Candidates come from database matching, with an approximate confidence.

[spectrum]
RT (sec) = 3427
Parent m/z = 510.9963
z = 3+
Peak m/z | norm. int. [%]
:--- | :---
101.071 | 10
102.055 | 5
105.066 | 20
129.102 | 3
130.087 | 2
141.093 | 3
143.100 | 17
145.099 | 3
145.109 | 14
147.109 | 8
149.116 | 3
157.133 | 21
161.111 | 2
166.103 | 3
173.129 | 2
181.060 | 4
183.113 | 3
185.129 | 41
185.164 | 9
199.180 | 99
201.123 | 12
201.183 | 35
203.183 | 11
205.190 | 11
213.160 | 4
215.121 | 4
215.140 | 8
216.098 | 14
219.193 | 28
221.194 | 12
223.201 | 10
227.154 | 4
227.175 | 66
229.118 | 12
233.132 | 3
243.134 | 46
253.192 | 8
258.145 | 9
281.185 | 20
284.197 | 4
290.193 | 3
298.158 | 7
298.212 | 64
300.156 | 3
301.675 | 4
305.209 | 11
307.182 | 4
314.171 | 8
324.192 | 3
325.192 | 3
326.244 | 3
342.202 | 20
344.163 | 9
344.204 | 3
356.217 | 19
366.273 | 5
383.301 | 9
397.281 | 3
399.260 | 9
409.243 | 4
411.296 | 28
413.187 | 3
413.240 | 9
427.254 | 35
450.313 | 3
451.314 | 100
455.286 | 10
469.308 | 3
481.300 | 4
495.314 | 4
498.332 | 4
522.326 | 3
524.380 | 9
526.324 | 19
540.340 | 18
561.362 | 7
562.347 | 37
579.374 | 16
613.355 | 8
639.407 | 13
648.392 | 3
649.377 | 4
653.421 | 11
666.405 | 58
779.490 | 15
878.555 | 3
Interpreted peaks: 451.314 is y1 | 199.180 is a2 | 227.175 is b2 | 298.212 is b3 | 666.405 is y3 | 243.134 is internal LE | 185.129 is internal IA | 562.347 is y2-NH3 | 427.254 is internal ALLE | 411.296 is b4 | 157.133 is internal IA-CO | 342.202 is internal LEV | 356.217 is internal LLE | 579.374 is y2 | 779.490 is y4 | 216.098 is internal SQ | 201.123 is internal LS | 229.118 is internal EV | 305.209 is tag ion | 653.421 is b6 | 101.071 is immonium Q | 455.286 is internal LLEV | 383.301 is a4 | 185.164 is internal VL-CO | 524.380 is b5 | 215.140 is internal LE-CO | 561.362 is y2-H2O | 102.055 is immonium E | 649.377 is y3-NH3 | 213.160 is internal VL | 183.113 is internal LS-H2O | 878.555 is y5 | 648.392 is y3-H2O | 325.192 is y3-NH3^2 | 324.192 is internal LEV-H2O | 290.193 is y2^2 | 173.129 is internal LS-CO
Peptide: LIALLEVLSQK[iTRAQ8plex] - 99%
Formula: C64[13C]7H127N16[15N]O19 | Calculated monoisotopic mass: 1529.9699 Da | Precursor mass error: -1.9 ppm | Intensity explained: 67% | Cleavages seen: 9 of 10 | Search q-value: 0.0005 | Neutral mass: 1529.967 Da | Order not shown by the fragments: none

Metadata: Proteolytic enzyme: trypsin. The instrument in this experiment was Q Exactive.